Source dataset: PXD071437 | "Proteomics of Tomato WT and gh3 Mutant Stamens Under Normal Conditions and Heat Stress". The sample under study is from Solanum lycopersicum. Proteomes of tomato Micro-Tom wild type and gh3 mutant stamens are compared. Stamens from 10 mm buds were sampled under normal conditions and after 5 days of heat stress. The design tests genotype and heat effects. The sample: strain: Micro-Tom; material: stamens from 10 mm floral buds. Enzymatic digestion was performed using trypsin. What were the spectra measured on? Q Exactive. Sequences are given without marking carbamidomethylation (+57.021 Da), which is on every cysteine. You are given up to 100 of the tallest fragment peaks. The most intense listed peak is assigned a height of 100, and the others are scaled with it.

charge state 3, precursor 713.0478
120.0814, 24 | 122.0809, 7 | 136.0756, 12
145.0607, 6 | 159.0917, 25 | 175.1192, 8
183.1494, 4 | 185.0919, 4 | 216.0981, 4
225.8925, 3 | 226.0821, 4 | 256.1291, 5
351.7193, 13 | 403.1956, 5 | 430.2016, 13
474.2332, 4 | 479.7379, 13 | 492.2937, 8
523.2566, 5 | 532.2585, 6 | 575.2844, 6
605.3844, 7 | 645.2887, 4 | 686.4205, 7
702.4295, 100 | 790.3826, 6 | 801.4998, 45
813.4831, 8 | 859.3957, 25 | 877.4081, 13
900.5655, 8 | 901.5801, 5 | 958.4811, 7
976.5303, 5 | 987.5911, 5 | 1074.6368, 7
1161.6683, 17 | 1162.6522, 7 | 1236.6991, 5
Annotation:
* 120.0814 = F immonium
* 175.1192 = y1
* 185.0919 = b2
* 216.0981 = internal SQ
* 351.7193 = y6^2+
* 403.1956 = b4
* 474.2332 = b5
* 492.2937 = y4
* 575.2844 = b6
* 605.3844 = y5
* 702.4295 = y6
* 790.3826 = b8
* 801.4998 = y7
* 859.3957 = b9-18
* 877.4081 = b9
* 900.5655 = y8
* 958.4811 = b10-18
* 987.5911 = y9
* 1074.6368 = y10
* 1161.6683 = y11
Best match: SPFAATSQSVSSSVVPLGFLR
Match probability: 99%
Competing matches: none in contention
PTMs: none
Elemental formula: C96H153N25O30
Theoretical neutral mass: 2136.1215 Da
Error: +0.0 ppm
Backbone bonds with an ion: 15 of 20
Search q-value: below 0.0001
Source protein: Pentatricopeptide repeat-containing protein-mitochondrial domain-containing protein (LOC101244583, A0A3Q7GGM5)
Organism: Solanum lycopersicum
Observed mass: 2136.122 Da
Order not fixed by the main ion series: S1-P2, F3-A4, S7-Q8, G18-L20